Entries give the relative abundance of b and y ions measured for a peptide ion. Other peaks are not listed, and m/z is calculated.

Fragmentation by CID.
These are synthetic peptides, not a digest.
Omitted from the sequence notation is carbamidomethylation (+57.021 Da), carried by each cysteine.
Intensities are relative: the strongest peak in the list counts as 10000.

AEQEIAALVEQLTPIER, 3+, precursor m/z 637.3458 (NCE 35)
<peaks>
Mz: 201.0870 | int: 218 | label: b2
Mz: 209.1264 | int: 8 | label: y3++
Mz: 257.6528 | int: 878 | label: y4++
Mz: 304.1616 | int: 261 | label: y2
Mz: 308.1767 | int: 324 | label: y5++
Mz: 329.1456 | int: 308 | label: b3
Mz: 364.7187 | int: 59 | label: y6++
Mz: 417.2456 | int: 172 | label: y3
Mz: 428.7480 | int: 412 | label: y7++
Mz: 458.1881 | int: 565 | label: b4
Mz: 493.2693 | int: 637 | label: y8++
Mz: 514.2984 | int: 8550 | label: y4
Mz: 542.8035 | int: 927 | label: y9++
Mz: 571.2722 | int: 3337 | label: b5
Mz: 599.3455 | int: 1813 | label: y10++
Mz: 615.3461 | int: 10000 | label: y5
Mz: 642.3093 | int: 807 | label: b6
Mz: 670.3826 | int: 892 | label: y12++
Mz: 713.3464 | int: 2344 | label: b7
Mz: 728.4301 | int: 1637 | label: y6
Mz: 791.4460 | int: 222 | label: y14++
Mz: 826.4305 | int: 3472 | label: b8
Mz: 855.4753 | int: 593 | label: y15++
Mz: 856.4887 | int: 1190 | label: y7
Mz: 919.9965 | int: 17 | label: y16++
Mz: 925.4989 | int: 1652 | label: b9
Mz: 985.5313 | int: 623 | label: y8
Mz: 1054.5415 | int: 357 | label: b10
Mz: 1084.5997 | int: 65 | label: y9
Mz: 1182.6001 | int: 1066 | label: b11
Mz: 1197.6837 | int: 40 | label: y10
Mz: 1295.6842 | int: 225 | label: b12
Mz: 1339.7579 | int: 4 | label: y12
Mz: 1396.7318 | int: 210 | label: b13
</peaks>

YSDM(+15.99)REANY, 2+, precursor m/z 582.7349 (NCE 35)
<peaks>
Mz: 182.0812 | int: 1016 | label: y1
Mz: 251.1026 | int: 2207 | label: b2
Mz: 296.1241 | int: 2922 | label: y2
Mz: 335.1367 | int: 63 | label: b5++
Mz: 366.1296 | int: 723 | label: b3
Mz: 367.1612 | int: 865 | label: y3
Mz: 399.6580 | int: 247 | label: b6++
Mz: 400.1738 | int: 247 | label: y6++
Mz: 435.1765 | int: 1401 | label: b7++
Mz: 457.6873 | int: 775 | label: y7++
Mz: 492.1980 | int: 10000 | label: b8++
Mz: 496.2038 | int: 345 | label: y4
Mz: 501.2033 | int: 1521 | label: y8++
Mz: 513.1650 | int: 620 | label: b4
Mz: 652.3049 | int: 1370 | label: y5
Mz: 669.2661 | int: 1177 | label: b5
Mz: 798.3087 | int: 2402 | label: b6
Mz: 799.3403 | int: 2467 | label: y6
Mz: 869.3458 | int: 8257 | label: b7
Mz: 914.3672 | int: 5093 | label: y7
Mz: 983.3887 | int: 2795 | label: b8
Mz: 1001.3993 | int: 2023 | label: y8
</peaks>

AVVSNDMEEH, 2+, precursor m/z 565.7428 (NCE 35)
<peaks>
Mz: 171.1128 | int: 699 | label: b2
Mz: 270.1812 | int: 1080 | label: b3
Mz: 285.1194 | int: 189 | label: y2
Mz: 330.6183 | int: 15 | label: y5++
Mz: 357.2133 | int: 481 | label: b4
Mz: 387.6398 | int: 88 | label: y6++
Mz: 414.1619 | int: 698 | label: y3
Mz: 431.1558 | int: 82 | label: y7++
Mz: 471.2562 | int: 705 | label: b5
Mz: 480.6900 | int: 10000 | label: y8++
Mz: 530.2242 | int: 400 | label: y9++
Mz: 545.2025 | int: 721 | label: y4
Mz: 586.2831 | int: 202 | label: b6
Mz: 660.2294 | int: 908 | label: y5
Mz: 717.3236 | int: 229 | label: b7
Mz: 774.2723 | int: 1815 | label: y6
Mz: 846.3662 | int: 151 | label: b8
Mz: 861.3043 | int: 5537 | label: y7
Mz: 960.3727 | int: 5430 | label: y8
Mz: 975.4088 | int: 176 | label: b9
Mz: 1059.4412 | int: 6 | label: y9
</peaks>